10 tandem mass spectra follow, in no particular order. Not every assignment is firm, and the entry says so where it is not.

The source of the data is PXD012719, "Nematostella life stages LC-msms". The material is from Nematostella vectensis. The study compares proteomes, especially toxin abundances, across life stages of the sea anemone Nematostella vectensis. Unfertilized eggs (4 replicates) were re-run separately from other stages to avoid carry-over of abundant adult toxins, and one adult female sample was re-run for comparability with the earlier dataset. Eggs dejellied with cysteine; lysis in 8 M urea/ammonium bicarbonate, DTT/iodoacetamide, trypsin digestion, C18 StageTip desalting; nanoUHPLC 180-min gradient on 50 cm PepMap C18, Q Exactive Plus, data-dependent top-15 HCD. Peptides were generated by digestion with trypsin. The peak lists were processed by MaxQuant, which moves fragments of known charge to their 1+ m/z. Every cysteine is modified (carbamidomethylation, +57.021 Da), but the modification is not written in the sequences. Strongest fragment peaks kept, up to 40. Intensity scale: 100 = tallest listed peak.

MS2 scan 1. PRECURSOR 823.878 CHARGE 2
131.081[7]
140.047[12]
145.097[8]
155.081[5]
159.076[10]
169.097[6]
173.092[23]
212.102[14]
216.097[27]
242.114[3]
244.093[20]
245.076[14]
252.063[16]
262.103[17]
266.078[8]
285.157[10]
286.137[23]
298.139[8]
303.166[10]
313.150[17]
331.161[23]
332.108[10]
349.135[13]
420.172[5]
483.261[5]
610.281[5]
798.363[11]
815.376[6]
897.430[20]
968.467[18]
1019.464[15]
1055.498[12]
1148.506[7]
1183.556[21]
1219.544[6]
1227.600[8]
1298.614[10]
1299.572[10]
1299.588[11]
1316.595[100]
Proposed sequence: ATGTPAEGKEGEVASQD
Confidence: almost certain
Calculated mass: 1645.7431 Da
Fragment assignments: 1316.595 y13, 216.097 internal SQ, 173.092 b2, 286.137 internal GEV, 331.161 b4, 244.093 y2-H2O, 313.150 b4-H2O, 262.103 y2, 1019.464 y10, 212.102 b3-H2O, 245.076 y2-NH3, 349.135 y3, 1299.572 y13-NH3, 332.108 y3-NH3, 159.076 internal TG, 1298.614 b14, 303.166 a4, 145.097 a2, 298.139 internal PAE, 131.081 internal TG-CO, 1148.506 y11, 1219.544 y12, 169.097 internal PA, 420.172 y4, 610.281 y12++, 155.081 b2-H2O

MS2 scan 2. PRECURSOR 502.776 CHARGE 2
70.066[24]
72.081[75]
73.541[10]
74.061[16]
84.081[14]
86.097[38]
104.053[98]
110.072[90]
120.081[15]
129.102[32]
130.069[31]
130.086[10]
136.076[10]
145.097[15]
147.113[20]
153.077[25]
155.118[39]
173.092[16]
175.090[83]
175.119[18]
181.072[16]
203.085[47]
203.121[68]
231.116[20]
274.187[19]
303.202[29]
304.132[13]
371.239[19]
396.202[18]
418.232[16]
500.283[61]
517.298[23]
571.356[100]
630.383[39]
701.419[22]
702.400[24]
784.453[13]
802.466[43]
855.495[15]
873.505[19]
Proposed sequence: MATALVDGVK
Confidence: almost certain
Calculated mass: 1003.5372 Da
Fragment assignments: 104.053 Imm-M, 175.090 a2, 72.081 Imm-V, 203.085 b2, 802.466 y8, 630.383 y6, 86.097 Imm-L/I, 129.102 y1-H2O, 303.202 y3, 517.298 y5, 701.419 y7, 147.113 y1, 873.505 y9, 74.061 Imm-T, 418.232 y4, 173.092 internal AT, 145.097 internal AT-CO, 855.495 y9-H2O, 84.081 Imm-K-NH3, 304.132 b3, 784.453 y8-H2O, 130.086 y1-NH3

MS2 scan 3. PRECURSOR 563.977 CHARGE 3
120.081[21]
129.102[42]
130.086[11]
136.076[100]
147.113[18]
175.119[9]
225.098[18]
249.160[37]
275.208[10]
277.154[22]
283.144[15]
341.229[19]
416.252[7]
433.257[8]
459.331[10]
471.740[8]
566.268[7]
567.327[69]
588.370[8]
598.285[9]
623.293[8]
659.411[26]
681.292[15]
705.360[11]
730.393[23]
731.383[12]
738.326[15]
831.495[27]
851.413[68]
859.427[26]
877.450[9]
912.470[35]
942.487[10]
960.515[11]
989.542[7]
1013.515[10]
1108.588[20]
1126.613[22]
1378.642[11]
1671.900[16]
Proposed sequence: RLAPEYETAAEALKK
Confidence: almost certain
Calculated mass: 1688.9097 Da
Fragment assignments: 136.076 Imm-Y, 567.327 b5, 129.102 y1-H2O, 831.495 y8, 859.427 b7, 659.411 y6, 730.393 b6, 341.229 b3, 147.113 y1, 130.086 y1-NH3, 275.208 y2, 1013.515 b9-H2O, 459.331 y4, 471.740 b8-H2O++, 588.370 y5, 416.252 y8++

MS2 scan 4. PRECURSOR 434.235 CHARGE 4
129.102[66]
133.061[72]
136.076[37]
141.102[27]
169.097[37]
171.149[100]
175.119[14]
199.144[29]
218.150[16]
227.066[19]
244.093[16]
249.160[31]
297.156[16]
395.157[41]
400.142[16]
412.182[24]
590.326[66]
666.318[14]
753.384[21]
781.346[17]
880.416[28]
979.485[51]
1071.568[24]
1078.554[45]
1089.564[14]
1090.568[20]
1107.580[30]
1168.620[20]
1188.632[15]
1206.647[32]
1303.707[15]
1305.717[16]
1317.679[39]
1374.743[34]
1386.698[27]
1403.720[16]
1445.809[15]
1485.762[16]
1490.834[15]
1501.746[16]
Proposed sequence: VVDKDGIHDVKVPAQN
Confidence: highly likely
Calculated mass: 1732.9108 Da
Fragment assignments: 171.149 a2, 133.061 y1, 979.485 b9, 1078.554 b10, 1206.647 b11, 199.144 b2, 412.182 y4-NH3, 297.156 internal PAQ, 1305.717 b12, 1403.720 y13-NH3, 244.093 y2-NH3, 1188.632 b11-H2O

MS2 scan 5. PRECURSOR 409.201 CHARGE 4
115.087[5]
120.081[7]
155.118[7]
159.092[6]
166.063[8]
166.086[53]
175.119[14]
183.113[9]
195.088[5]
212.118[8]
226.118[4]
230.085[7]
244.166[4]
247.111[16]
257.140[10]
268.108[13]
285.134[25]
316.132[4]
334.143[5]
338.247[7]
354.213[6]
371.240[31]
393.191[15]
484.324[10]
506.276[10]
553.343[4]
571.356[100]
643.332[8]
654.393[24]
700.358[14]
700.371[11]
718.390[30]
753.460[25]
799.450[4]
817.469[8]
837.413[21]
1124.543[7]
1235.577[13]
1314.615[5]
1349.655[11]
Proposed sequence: FHPQTWHGHISMR
Confidence: almost certain
Calculated mass: 1632.7732 Da
Fragment assignments: 285.134 b2, 837.413 y7, 247.111 b4-NH3++, 393.191 y3, 700.358 y6, 175.119 y1, 1235.577 y10-NH3, 1349.655 y11, 506.276 y4, 257.140 a2, 643.332 y5, 120.081 Imm-F, 1124.543 y9, 159.092 Imm-W

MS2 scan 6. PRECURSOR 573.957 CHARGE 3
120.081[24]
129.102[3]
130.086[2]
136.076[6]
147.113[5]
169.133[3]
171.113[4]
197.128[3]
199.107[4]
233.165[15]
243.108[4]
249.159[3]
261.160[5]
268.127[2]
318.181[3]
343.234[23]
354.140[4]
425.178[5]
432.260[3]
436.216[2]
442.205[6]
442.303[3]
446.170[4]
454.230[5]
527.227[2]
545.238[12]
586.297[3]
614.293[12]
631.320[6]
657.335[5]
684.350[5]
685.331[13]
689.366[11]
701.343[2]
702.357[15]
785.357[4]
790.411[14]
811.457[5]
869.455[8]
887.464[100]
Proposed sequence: FLGAAGNAMPTSCVPVK
Confidence: almost certain
Calculated mass: 1718.8484 Da
Fragment assignments: 887.464 y8, 120.081 Imm-F, 343.234 y3, 702.357 b8, 233.165 a2, 790.411 y7, 685.331 b8-NH3, 545.238 internal PTSCV, 614.293 b7-NH3, 689.366 y6, 869.455 y8-H2O, 631.320 b7, 147.113 y1, 261.160 b2, 684.350 b8-H2O, 243.108 internal AGN, 199.107 internal PT, 446.170 internal PTSC, 171.113 internal LG, 169.133 internal VP-CO, 318.181 b3, 197.128 internal VP, 129.102 y1-H2O, 442.303 y4, 130.086 y1-NH3

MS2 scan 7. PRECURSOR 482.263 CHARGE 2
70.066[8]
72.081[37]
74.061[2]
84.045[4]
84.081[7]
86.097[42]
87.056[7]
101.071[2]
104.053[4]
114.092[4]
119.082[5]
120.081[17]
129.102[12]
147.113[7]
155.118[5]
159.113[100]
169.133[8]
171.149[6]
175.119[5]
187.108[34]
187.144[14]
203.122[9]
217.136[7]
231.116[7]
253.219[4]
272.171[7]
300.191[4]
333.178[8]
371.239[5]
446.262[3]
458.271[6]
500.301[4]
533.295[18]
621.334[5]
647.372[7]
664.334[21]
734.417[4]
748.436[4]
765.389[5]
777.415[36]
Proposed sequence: SVLMSLGEK
Confidence: almost certain
Calculated mass: 962.5107 Da
Fragment assignments: 159.113 a2, 86.097 Imm-L/I, 72.081 Imm-V, 777.415 y7, 187.108 b2, 664.334 y6, 533.295 y5, 129.102 y1-H2O, 333.178 y3, 147.113 y1, 84.081 Imm-K-NH3, 300.191 b3, 84.045 Imm-E-H2O, 104.053 Imm-M, 446.262 y4

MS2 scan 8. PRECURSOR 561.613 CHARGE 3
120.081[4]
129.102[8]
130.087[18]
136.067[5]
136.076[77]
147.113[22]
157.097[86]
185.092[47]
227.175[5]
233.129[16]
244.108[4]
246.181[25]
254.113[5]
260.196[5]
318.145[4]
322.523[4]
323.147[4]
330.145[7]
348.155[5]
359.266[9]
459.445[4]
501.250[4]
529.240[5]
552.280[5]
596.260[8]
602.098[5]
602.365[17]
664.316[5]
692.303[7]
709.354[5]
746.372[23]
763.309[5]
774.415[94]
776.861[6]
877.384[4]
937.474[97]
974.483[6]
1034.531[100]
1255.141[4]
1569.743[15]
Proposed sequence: ICANHLIDPEMELK
Confidence: highly likely
Calculated mass: 1681.8168 Da
Fragment assignments: 746.372 y6, 147.113 y1, 130.087 y1-NH3, 1569.743 y13, 129.102 y1-H2O, 596.260 b5, 974.483 y8, 776.861 y13-NH3++, 260.196 y2, 709.354 b6, 323.147 internal ANH

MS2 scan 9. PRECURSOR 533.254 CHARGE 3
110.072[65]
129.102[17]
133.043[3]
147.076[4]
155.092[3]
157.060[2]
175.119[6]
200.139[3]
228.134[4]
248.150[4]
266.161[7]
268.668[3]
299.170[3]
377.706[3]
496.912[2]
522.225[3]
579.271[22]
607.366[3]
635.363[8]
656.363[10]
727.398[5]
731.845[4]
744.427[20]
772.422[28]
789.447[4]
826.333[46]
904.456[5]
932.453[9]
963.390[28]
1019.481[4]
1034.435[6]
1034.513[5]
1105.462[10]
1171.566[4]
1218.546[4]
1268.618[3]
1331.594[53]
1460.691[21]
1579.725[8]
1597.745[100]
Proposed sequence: HKNLAAHCSPCFR
Confidence: almost certain
Calculated mass: 1596.7402 Da
Fragment assignments: 1597.745 precursor, 110.072 Imm-H, 826.333 y6, 963.390 y7, 772.422 b7, 579.271 y4, 1460.691 y12, 744.427 a7, 1105.462 y9, 932.453 b8, 635.363 b6, 266.161 b2, 1034.435 y8, 175.119 y1, 904.456 a8, 248.150 b2-H2O, 1218.546 y10, 228.134 internal NL, 1019.481 b9, 133.043 Imm-C(cam), 200.139 internal NL-CO, 299.170 internal NLA, 607.366 a6, 377.706 b7-H2O++

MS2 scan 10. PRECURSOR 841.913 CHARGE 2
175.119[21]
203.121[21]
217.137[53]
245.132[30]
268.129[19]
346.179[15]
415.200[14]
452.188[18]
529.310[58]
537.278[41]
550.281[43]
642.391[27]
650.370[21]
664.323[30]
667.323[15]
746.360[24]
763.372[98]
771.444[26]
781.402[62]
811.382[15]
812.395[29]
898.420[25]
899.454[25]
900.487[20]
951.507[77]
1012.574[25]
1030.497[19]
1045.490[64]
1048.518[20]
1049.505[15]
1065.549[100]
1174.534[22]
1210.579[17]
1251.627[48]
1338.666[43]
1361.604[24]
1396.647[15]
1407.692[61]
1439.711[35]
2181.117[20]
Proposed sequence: AGFPTGGLDLSGMFQGK
Confidence: about even
Fragment assignments: 1407.692 y14, 667.323 y6